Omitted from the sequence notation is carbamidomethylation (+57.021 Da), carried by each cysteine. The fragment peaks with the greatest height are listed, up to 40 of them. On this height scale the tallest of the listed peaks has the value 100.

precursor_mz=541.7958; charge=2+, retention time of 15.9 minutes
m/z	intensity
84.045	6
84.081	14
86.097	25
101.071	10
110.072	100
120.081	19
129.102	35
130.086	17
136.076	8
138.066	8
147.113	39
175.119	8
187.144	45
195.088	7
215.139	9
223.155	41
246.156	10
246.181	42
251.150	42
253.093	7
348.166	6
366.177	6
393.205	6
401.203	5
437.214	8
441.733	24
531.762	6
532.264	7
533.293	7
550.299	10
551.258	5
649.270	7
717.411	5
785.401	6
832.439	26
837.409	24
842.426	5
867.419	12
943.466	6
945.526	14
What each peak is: 84.081 -> immonium K-NH3, 86.097 -> immonium L/I, 110.072 -> immonium H, 129.102 -> y1-H2O, 130.086 -> y1-NH3, 147.113 -> y1, 187.144 -> internal LT-CO, 215.139 -> internal LT, 223.155 -> a2, 246.181 -> y2, 251.150 -> b2, 348.166 -> b3-H2O, 366.177 -> b3, 401.203 -> internal DALT, 437.214 -> b4, 533.293 -> y5, 550.299 -> b5, 717.411 -> y7, 832.439 -> y8, 837.409 -> b8, 945.526 -> y9
Rank 1: HLDALTADVK
Confidence in the match: firm, 99%
Other candidates: nothing close
Modifications: none
Formula: C47H79N13O16
Calculated monoisotopic mass: 1081.5768 Da
Error: +0.3 ppm
Explained intensity: 76%
Cleavages seen: 7 of 9
Neutral mass: 1081.577 Da
Order not fixed by the main ion series: T6-D8

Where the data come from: The sample is from Homo sapiens. Sample details: run type: fraction series; strain: Hep3B; material: cells; health: hepatocellular carcinoma; method: Q Exactive, data-dependent LC-MS/MS; fraction: fraction 24. Peptide fragmentation: HCD.